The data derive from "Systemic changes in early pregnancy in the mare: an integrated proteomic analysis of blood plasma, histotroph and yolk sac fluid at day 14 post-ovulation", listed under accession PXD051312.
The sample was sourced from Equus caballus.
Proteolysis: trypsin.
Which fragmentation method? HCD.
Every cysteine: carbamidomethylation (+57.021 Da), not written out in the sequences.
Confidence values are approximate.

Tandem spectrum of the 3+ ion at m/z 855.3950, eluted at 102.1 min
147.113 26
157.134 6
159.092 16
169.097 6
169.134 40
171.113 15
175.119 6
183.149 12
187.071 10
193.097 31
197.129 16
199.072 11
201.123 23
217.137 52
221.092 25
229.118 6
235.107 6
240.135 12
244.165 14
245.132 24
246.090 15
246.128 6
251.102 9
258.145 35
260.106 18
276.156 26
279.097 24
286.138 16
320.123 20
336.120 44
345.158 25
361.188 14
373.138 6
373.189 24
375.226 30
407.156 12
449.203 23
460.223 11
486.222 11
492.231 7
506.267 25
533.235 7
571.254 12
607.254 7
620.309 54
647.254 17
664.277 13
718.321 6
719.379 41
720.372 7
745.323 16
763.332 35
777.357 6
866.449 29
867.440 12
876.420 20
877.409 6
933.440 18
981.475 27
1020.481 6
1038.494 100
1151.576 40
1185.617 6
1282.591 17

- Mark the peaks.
  147.113 y1, 276.156 y2, 375.226 y3, 506.267 y4, 620.309 y5, 719.379 y6, 866.449 y7, 981.475 y8, 1038.494 y9, 1151.576 y10, 245.132 b2, 373.189 b3, 460.223 b4, 763.332 b7, 876.420 b8, 933.440 b9, 258.145 y2-H2O, 1020.481 y9-H2O, 745.323 b7-H2O, 217.137 a2, 1282.591 prec^2+, 171.113 int IG, 187.071 int DA, 193.097 int GY-CO, 201.123 int VE-CO, 221.092 int GY, 229.118 int VE, 246.090 int NM, 251.102 int YD-CO, 260.106 int MQ, 279.097 int YD, 286.138 int LGD, 320.123 int GDF, 336.120 int GYD, 345.158 int VNM, 361.188 int FVN, 407.156 int GYDA, 449.203 int IGYD, 492.231 int FVNM

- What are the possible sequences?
  IMQSSSEIGYDAMLGDFVNMVEK
Confidence: 99%

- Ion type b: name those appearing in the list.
  b2, b3, b4, b7, b8 and b9.

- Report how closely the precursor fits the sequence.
  Error -0.5 ppm vs. calculated m/z 855.3954.